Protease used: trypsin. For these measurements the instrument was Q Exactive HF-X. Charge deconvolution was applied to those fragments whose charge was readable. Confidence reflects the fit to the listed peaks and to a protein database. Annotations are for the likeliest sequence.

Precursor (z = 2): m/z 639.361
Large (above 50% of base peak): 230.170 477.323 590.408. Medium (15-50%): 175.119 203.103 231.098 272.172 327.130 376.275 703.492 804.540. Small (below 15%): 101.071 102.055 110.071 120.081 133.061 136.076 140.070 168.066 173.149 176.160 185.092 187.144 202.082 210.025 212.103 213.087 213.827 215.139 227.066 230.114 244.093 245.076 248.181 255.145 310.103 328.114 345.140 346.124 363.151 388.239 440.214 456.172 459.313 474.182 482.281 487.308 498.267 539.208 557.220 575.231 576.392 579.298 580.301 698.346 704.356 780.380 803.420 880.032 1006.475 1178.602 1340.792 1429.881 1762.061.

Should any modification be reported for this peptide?
Yes, as follows: a TMT 6/10/11-plex tag on K9.

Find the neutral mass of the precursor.
The calculation (m/z − 1.00728) × 2 returns 1276.707 Da.

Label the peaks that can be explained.
| m/z | ion |
|---|---|
| 376.28 | y1 |
| 477.32 | y2 |
| 590.41 | y3 |
| 703.49 | y4 |
| 804.54 | y5 |
| 231.10 | b2 |
| 346.12 | b3 |
| 474.18 | b4 |
| 575.23 | b5 |
| 459.31 | y2-H2O |
| 213.09 | b2-H2O |
| 328.11 | b3-H2O |
| 456.17 | b4-H2O |
| 557.22 | b5-H2O |
| 203.10 | a2 |
| 187.14 | int(TL-CO) |
| 212.10 | int(QT-H2O) |
| 215.14 | int(TL) |
| 227.07 | int(ED-H2O) |
| 230.11 | int(QT) |
| 244.09 | int(DQ) |
| 245.08 | int(ED) |
| 327.13 | int(DQT-H2O) |
| 345.14 | int(DQT) |
| 101.07 | Imm-Q |
| 102.06 | Imm-E |
| 230.17 | whole tag |

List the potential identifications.
TEDQTLITK(+229.16) (99%)

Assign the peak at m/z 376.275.
m/z: 376.275 | Ion: y1 | Description: the last residue (K), charge 1+